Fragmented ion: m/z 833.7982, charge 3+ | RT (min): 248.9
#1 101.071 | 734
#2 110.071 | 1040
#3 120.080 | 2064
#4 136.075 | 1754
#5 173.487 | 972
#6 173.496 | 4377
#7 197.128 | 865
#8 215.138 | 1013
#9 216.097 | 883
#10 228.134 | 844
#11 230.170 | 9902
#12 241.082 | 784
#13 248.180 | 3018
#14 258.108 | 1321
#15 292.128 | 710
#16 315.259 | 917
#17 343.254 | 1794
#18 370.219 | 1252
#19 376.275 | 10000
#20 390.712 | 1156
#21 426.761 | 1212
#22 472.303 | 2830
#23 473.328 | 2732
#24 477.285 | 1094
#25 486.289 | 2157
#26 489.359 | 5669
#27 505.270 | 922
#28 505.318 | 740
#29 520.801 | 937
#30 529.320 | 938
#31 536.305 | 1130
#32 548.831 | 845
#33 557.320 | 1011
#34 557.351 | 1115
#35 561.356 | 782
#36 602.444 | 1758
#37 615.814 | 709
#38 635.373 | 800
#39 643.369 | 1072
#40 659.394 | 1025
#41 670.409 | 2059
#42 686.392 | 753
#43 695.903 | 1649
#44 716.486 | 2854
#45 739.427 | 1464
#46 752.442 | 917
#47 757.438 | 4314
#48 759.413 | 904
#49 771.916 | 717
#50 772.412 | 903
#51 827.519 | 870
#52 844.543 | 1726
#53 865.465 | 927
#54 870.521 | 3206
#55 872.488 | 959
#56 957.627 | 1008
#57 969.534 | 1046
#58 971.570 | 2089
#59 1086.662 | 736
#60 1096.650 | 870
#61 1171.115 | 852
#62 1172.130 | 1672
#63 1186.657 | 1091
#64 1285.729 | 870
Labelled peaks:
376.275	y1 +K[TMT6plex]
536.305	y2 +C[Carbamidomethyl]
635.373	y3 +V
865.465	y5 +TE
343.254	b1 +[TMT6plex]-L
557.351	b3 +VD
686.392	b4 +E
695.903	b8^2+
752.442	b9^2+ +L
315.259	a1
120.080	immonium F
230.170	intact tag
Ranking:
1) [TMT6plex]-LVDEAFK[TMT6plex]ELMTEVC[Carbamidomethyl]K[TMT6plex] (very strong)
Chemical formula: C103[13C]12H190N21[15N]3O32S2
Calculated monoisotopic mass: 2498.3733 Da
Error: -0.2 ppm
Matched intensity: 29%
Backbone bonds with an ion: 9 of 14
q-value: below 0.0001

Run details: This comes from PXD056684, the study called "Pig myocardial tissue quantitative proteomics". Taxonomy: Sus scrofa domesticus. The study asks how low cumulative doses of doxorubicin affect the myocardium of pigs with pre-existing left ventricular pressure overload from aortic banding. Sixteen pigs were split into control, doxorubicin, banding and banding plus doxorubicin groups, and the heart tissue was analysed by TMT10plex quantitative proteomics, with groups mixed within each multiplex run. Experimental condition: strain: Large White; material: myocardial tissue. Cleavage enzyme: trypsin. Spectra were recorded on Orbitrap Fusion using HCD fragmentation.